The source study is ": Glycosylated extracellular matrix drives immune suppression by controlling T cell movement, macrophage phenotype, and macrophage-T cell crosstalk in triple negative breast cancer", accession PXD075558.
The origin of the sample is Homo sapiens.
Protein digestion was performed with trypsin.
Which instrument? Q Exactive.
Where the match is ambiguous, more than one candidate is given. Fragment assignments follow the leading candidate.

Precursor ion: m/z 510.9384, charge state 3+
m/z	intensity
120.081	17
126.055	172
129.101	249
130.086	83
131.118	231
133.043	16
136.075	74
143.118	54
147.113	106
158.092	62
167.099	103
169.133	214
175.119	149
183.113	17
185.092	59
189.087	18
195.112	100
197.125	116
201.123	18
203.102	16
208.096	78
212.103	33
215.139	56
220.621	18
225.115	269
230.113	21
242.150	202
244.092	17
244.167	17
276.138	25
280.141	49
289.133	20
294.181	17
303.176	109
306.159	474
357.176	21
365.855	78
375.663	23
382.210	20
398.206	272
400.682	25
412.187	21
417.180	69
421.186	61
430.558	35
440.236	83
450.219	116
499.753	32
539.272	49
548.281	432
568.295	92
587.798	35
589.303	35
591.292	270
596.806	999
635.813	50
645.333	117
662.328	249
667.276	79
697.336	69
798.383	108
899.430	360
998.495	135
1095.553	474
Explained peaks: 596.806 (y11 2+), 1095.553 (y10), 548.281 (y10 2+), 899.430 (y8), 398.206 (y11 3+), 242.150 (b2), 175.119 (y1), 998.495 (y9), 645.333 (y12 2+), 450.219 (y8 2+), 303.176 (y3), 798.383 (y7), 195.112 (internal PP), 568.295 (y5), 440.236 (y4), 697.336 (y6), 158.092 (y1-NH3), 185.092 (internal TT-H2O), 539.272 (y10-H2O 2+), 430.558 (y12 3+), 587.798 (y11-H2O 2+), 499.753 (y9 2+), 276.138 (y5-NH3 2+), 220.621 (y4 2+), 201.123 (internal VT), 183.113 (internal VT-H2O), 294.181 (internal PPV), 203.102 (internal TT)
Sequence: LQPPPVTTEQHGAR (firm)
Molecular formula: C66H107N21O21; Precursor mass error: -1.1 ppm; Cleavages seen: 11 of 13; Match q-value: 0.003; Protein: Tapasin (TAPBP, O15533); Organism: Homo sapiens; Observed mass: 1529.793 Da; Order not fixed by the main ion series: L1-Q2, G12-A13